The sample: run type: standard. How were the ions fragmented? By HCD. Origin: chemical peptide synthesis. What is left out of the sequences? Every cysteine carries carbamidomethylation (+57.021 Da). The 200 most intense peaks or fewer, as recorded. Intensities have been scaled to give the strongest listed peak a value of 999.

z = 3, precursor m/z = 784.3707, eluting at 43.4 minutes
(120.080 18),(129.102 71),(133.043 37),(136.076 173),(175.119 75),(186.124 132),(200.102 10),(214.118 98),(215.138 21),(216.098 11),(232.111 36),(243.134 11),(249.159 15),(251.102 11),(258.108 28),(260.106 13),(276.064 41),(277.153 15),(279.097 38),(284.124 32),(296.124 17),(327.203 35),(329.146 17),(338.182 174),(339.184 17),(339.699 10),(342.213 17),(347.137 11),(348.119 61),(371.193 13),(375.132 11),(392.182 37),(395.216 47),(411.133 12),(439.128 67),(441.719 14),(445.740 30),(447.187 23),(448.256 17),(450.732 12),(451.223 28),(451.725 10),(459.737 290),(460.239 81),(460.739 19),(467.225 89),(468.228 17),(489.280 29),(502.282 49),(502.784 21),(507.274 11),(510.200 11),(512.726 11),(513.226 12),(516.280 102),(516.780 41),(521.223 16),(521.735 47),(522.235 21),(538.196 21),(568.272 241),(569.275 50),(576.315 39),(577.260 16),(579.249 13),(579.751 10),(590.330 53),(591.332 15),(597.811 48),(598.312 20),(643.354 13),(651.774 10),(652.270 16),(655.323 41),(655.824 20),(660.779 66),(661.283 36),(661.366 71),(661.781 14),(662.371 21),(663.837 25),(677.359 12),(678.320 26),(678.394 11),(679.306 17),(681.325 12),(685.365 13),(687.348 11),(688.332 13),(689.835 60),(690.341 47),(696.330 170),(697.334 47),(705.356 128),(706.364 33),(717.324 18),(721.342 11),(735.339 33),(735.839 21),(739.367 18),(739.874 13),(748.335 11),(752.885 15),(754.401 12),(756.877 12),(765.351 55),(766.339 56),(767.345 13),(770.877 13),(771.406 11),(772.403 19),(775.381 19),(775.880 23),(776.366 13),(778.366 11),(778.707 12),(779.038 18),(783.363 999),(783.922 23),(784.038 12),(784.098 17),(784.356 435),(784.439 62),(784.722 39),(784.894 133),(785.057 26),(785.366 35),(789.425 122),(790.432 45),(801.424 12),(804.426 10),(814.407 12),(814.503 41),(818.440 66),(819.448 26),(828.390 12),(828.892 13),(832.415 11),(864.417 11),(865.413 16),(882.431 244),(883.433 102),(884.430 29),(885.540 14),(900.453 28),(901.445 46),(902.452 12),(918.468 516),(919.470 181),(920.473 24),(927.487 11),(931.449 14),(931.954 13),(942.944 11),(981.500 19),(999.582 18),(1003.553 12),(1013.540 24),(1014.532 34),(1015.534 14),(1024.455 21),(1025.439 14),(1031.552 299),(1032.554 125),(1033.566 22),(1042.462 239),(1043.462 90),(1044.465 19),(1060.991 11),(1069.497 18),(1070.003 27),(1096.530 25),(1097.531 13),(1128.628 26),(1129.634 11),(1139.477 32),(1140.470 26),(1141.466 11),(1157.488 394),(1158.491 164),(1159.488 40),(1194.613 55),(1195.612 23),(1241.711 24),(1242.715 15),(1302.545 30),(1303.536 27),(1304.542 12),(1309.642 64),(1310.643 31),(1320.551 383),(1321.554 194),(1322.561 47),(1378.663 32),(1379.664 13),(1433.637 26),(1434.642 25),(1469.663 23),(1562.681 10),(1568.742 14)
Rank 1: NVKFTAQEIYDCVSQTEYR
P(correct): 0.99
Modifications: only the fixed ones
Chemical formula: C102H155N27O35S
Theoretical neutral mass: 2350.0900 Da
Precursor mass error: +0.1 ppm
Bond coverage: 17 of 18
What each peak is: {"120.080": "imm(F)", "133.043": "imm(C(cam))", "136.076": "imm(Y)", "175.119": "y1", "186.124": "a2", "200.102": "internal-AQ", "214.118": "b2", "215.138": "internal-EI-CO", "216.098": "internal-SQ", "232.111": "internal-CV-CO", "243.134": "internal-EI", "249.159": "internal-IY-CO", "251.102": "internal-YD-CO", "258.108": "internal-QE", "260.106": "internal-CV", "276.064": "internal-DC", "277.153": "internal-IY", "279.097": "internal-YD", "329.146": "internal-AQE", "338.182": "y2", "339.184": "y2 isotope", "342.213": "b3", "347.137": "internal-CVS", "371.193": "internal-QEI", "375.132": "internal-DCV", "392.182": "y6 2+", "395.216": "b7 2+", "439.128": "internal-YDC", "441.719": "y7 2+", "448.256": "internal-KFTA", "450.732": "b8-H2O 2+", "451.223": "b8-NH3 2+", "451.725": "b8-NH3 2+ isotope", "459.737": "b8 2+", "460.239": "b8 2+ isotope", "460.739": "b8 2+ 2nd isotope", "467.225": "y3", "468.228": "y3 isotope", "489.280": "b4", "507.274": "b9-H2O 2+", "512.726": "y8-H2O 2+", "513.226": "y8-NH3 2+", "516.280": "b9 2+", "516.780": "b9 2+ isotope", "521.223": "internal-EIYD", "521.735": "y8 2+", "522.235": "y8 2+ isotope", "538.196": "internal-YDCV", "568.272": "y4", "569.275": "y4 isotope", "579.249": "y9 2+", "579.751": "y9 2+ isotope", "590.330": "b5", "591.332": "b5 isotope", "597.811": "b10 2+", "598.312": "b10 2+ isotope", "643.354": "b6-H2O", "651.774": "y10-H2O 2+", "652.270": "y10-NH3 2+", "655.323": "b11 2+", "655.824": "b11 2+ isotope", "660.779": "y10 2+", "661.283": "y10 2+ isotope", "661.366": "b6", "661.781": "y10 2+ 2nd isotope", "662.371": "b6 isotope", "678.320": "y5-H2O", "679.306": "y5-NH3", "696.330": "y5", "697.334": "y5 isotope", "717.324": "y11 2+", "735.339": "b12 2+", "735.839": "b12 2+ isotope", "765.351": "y6-H2O", "766.339": "y6-NH3", "767.345": "y6-NH3 isotope", "772.403": "b7-NH3", "776.366": "b13-NH3 2+", "778.366": "parent-H2O 3+", "778.707": "parent-H2O 3+ isotope", "779.038": "parent-H2O 3+ 2nd isotope", "789.425": "b7", "790.432": "b7 isotope", "828.390": "b14 2+", "828.892": "b14 2+ isotope", "864.417": "y7-H2O", "865.413": "y7-NH3", "882.431": "y7", "883.433": "y7 isotope", "884.430": "y7 2nd isotope", "900.453": "b8-H2O", "901.445": "b8-NH3", "902.452": "b8-NH3 isotope", "918.468": "b8", "919.470": "b8 isotope", "920.473": "b8 2nd isotope", "942.944": "b16 2+", "1003.553": "a9", "1013.540": "b9-H2O", "1014.532": "b9-NH3", "1015.534": "b9-NH3 isotope", "1024.455": "y8-H2O", "1025.439": "y8-NH3", "1031.552": "b9", "1032.554": "b9 isotope", "1033.566": "b9 2nd isotope", "1042.462": "y8", "1043.462": "y8 isotope", "1044.465": "y8 2nd isotope", "1060.991": "y17-NH3 2+", "1069.497": "y17 2+", "1070.003": "y17 2+ isotope", "1139.477": "y9-H2O", "1157.488": "y9", "1158.491": "y9 isotope", "1159.488": "y9 2nd isotope", "1194.613": "b10", "1195.612": "b10 isotope", "1302.545": "y10-H2O", "1309.642": "b11", "1310.643": "b11 isotope", "1320.551": "y10", "1321.554": "y10 isotope", "1322.561": "y10 2nd isotope", "1433.637": "y11", "1434.642": "y11 isotope", "1469.663": "b12", "1562.681": "y12", "1568.742": "b13"}